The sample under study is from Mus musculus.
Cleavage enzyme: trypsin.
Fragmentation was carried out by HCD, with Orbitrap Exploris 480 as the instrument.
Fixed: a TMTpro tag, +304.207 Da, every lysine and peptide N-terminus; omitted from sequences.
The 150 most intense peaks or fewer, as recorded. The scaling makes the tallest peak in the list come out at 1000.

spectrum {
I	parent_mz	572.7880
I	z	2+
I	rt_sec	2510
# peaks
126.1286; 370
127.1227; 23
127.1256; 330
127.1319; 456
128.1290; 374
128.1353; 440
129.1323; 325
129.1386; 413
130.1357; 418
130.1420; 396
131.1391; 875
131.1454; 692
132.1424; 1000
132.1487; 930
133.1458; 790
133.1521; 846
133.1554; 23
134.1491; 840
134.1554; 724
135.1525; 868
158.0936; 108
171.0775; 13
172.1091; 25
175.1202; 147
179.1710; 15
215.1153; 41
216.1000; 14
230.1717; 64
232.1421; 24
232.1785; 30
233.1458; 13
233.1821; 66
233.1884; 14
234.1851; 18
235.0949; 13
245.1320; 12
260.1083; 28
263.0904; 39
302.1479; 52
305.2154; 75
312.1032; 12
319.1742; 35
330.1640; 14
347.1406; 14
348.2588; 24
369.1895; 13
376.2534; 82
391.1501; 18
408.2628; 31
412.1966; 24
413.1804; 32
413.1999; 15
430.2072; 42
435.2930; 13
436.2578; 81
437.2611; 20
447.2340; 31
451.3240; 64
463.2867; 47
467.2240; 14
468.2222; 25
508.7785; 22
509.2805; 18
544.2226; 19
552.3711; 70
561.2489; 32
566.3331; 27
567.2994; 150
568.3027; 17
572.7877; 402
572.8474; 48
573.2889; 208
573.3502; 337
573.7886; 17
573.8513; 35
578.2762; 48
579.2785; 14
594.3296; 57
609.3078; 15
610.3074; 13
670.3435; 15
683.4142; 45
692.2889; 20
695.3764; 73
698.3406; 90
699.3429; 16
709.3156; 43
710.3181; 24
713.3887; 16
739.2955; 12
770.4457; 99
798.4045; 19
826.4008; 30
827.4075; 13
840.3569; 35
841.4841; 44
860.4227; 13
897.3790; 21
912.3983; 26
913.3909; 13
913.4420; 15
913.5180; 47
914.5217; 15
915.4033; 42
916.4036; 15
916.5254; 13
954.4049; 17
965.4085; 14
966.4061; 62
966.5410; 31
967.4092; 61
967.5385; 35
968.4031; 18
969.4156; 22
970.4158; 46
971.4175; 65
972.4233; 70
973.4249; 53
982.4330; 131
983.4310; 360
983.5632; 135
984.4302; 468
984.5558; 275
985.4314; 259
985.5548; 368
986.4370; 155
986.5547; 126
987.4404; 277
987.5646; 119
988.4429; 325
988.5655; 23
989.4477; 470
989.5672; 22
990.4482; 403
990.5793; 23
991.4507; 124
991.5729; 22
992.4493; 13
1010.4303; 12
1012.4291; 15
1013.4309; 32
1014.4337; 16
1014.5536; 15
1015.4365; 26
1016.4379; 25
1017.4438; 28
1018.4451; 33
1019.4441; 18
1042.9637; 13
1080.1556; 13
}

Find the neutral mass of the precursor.
1143.561 Da, which is the difference m/z − 1.00728 multiplied by 2.

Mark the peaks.
reporter (132.14), reporter (132.15), reporter (131.14), reporter (135.15), reporter (133.15), reporter (134.15), reporter (133.15), reporter (134.16), reporter (131.15), reporter (127.13), reporter (128.14), reporter (130.14), reporter (129.14), p 2+ (572.79), reporter (130.14), reporter (128.13), reporter (126.13), reporter (127.13), reporter (129.13), p 2+ iso1 (573.29), b2 (567.30), y1 (175.12), y1-NH3 (158.09), b3 (698.34), b1 (436.26), cleaved tag (305.22), y3-NH3 (302.15), y5 (578.28), y6 (709.32), y4-NH3 (430.21), y2-NH3 (215.12), y3 (319.17), y5-NH3 (561.25), y4 (447.23), a1 (408.26), b4 (826.40), y2 (232.14), y6 iso1 (710.32), reporter (133.16), reporter (127.12), y6-NH3 (692.29), b1 iso1 (437.26), a4 (798.40), b2 iso1 (568.30), p 2+ iso2 (573.79), b3 iso1 (699.34), a3 (670.34), y5 iso1 (579.28), b4 iso1 (827.41)

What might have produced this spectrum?
  MMMQSGR 0.99

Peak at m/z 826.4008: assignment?
You are looking at b4 at m/z 826.4008, which corresponds to the first 4 residues (MMMQ), charge 1+.

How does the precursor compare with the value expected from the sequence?
theoretical_mz=572.7834; error=+7.9 ppm.

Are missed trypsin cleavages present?
None were missed.

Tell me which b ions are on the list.
b1, b2, b3 and b4.